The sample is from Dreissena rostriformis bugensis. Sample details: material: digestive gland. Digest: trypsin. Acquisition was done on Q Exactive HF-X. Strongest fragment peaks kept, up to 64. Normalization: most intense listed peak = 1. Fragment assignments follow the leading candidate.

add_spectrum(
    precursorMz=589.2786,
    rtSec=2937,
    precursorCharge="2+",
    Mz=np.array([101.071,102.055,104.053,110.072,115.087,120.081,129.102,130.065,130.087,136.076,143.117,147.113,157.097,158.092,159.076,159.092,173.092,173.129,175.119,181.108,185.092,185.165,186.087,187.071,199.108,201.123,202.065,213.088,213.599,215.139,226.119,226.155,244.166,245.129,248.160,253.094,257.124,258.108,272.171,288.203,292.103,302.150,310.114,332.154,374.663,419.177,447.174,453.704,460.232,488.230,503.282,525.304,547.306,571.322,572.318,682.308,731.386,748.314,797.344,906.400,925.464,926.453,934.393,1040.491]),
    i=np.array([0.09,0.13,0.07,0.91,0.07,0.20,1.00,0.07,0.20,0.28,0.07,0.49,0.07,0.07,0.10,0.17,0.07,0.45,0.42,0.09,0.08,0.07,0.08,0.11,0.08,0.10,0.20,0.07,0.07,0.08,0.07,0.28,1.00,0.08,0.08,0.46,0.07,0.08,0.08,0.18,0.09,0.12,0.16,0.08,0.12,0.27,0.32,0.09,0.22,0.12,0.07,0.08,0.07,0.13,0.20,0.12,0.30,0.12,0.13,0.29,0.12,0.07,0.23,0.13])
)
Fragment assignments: y1 at 147.113, y2 at 244.166, y6 at 731.386, y8 at 925.464, y9 at 1040.491, b2 at 253.094, b3 at 310.114, b4 at 447.174, b7 at 748.314, b7 2+ at 374.663, b8 at 934.393, y1-H2O at 129.102, y1-NH3 at 130.087, y2-H2O at 226.155, b3-H2O at 292.103, a4 at 419.177, a8 at 906.400, internal PF at 245.129, internal PFG at 302.150, internal PFGW at 488.230, immonium H at 110.072, immonium F at 120.081, immonium W at 159.092
Peptide call: HDGHPFGWPK - 99%
Mods: none | Molecular formula: C56H72N16O13 | Calculated mass: 1176.5465 Da | Precursor error: -3.2 ppm | Bonds covered: 7 of 9 | From protein: Glutamine synthetase (DPMN_150788, A0A9D4J6N6) | Specificity: one end was not made by the enzyme